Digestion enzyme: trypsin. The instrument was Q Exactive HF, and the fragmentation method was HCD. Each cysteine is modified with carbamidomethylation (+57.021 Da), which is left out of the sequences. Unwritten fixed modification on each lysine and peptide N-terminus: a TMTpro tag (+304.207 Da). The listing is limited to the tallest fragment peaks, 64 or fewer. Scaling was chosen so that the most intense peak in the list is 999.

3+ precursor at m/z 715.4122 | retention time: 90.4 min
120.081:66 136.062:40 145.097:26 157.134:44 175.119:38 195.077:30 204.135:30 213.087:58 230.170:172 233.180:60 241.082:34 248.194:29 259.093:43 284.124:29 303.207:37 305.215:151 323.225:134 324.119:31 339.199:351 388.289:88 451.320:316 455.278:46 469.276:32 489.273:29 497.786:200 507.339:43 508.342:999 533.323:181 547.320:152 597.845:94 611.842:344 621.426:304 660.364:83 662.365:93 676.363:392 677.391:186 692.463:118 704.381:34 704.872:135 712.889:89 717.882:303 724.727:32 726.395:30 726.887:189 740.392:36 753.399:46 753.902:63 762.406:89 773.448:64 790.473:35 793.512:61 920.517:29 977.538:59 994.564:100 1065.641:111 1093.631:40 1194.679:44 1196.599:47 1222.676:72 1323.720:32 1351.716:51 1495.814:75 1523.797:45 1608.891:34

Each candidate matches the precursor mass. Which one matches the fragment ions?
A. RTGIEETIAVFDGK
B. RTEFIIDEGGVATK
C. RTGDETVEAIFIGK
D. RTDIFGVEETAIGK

(D)
Matched b and y ion counts: 2 for A, 1 for B, 5 for C and 20 for D.

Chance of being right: 99%
Marked peaks:
508.342: y2
676.363: b9^2+
339.199: b3^2+
611.842: b8^2+
451.320: y1
621.426: y3
717.882: b10-H2O^2+
497.786: b6^2+
726.887: b10^2+
677.391: b3
547.320: b7^2+
305.215: whole tag
692.463: y4
1065.641: a7
994.564: b6
762.406: b11^2+
660.364: b3-NH3
1495.814: a11
1222.676: b8
120.081: imm F
773.448: b4-NH3
753.902: b11-H2O^2+ isotope
793.512: y5
977.538: b6-NH3
1351.716: b9
753.399: b11-H2O^2+
1523.797: b11
1194.679: a8
259.093: internal-EE
1093.631: b7
790.473: b4
241.082: internal-EE-H2O
469.276: b5^2+
1323.720: a9
489.273: b6-NH3^2+
920.517: b5-NH3